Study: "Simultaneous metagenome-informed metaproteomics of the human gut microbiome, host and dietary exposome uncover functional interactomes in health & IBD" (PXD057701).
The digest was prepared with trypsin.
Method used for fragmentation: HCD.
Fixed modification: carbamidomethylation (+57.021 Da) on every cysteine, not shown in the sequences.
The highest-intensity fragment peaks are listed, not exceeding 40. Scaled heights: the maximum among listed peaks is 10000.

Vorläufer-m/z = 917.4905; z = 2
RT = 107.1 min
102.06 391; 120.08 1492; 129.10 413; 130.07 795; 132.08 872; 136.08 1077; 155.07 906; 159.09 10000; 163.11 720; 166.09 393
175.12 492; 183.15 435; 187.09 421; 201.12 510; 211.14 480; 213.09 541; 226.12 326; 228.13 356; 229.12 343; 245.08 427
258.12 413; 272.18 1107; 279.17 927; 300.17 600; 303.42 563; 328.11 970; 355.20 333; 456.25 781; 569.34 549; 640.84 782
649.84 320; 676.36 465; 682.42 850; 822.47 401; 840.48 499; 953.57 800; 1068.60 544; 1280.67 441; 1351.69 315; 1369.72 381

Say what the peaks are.
166.09 is y_1 +F; 279.17 is y_2 +L; 456.25 is b_5; 569.34 is b_6 +L; 682.42 is b_7 +L; 840.48 is b_9 +SA; 953.57 is b_10 +L; 1068.60 is b_11 +D; 1369.72 is b_14 +ETA; 822.47 is b_9-H2O; 1280.67 is b_13-H2O; 201.12 is LS internal; 229.12 is LD internal; 245.08 is DE internal; 258.12 is AW internal; 272.18 is WL-CO internal; 300.17 is WL internal; 355.20 is PTGV internal; 102.06 is immonium E; 120.08 is immonium F; 159.09 is immonium W

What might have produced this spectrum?
TPTGVLLSALDETAWLF
Confidence in the match: 0.99

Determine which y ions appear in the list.
y1 and y2.

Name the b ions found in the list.
b5, b6, b7, b9, b10, b11 and b14.